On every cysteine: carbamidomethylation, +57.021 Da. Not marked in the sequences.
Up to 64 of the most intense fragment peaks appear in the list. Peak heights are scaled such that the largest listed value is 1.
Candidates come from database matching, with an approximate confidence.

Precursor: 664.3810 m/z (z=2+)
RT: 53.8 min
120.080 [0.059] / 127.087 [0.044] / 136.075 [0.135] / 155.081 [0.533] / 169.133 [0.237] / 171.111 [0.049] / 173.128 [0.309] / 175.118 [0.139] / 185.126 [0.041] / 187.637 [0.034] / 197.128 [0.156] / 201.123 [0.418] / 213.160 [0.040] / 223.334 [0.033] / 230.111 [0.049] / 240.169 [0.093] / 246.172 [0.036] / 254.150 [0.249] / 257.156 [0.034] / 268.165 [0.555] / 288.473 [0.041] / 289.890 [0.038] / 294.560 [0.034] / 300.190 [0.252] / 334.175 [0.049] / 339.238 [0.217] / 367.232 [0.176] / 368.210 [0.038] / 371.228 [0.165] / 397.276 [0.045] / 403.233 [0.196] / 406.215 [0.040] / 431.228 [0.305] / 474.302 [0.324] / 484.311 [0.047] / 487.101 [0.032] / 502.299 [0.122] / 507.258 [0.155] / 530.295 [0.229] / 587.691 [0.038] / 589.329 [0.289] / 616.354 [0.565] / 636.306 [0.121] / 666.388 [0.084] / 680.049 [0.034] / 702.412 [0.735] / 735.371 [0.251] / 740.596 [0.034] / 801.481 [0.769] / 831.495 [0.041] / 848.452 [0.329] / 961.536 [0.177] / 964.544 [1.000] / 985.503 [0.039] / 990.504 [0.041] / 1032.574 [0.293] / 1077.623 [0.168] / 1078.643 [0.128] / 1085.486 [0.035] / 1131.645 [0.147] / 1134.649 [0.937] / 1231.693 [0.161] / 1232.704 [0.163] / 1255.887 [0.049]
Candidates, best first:
1) SYLYVLSTILR (possible)
Neutral mass: 1326.747 Da
Assigned peaks: y1 at 175.12, Y immonium at 136.08

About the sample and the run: This sample is of Homo sapiens origin. Fragmentation was carried out by HCD.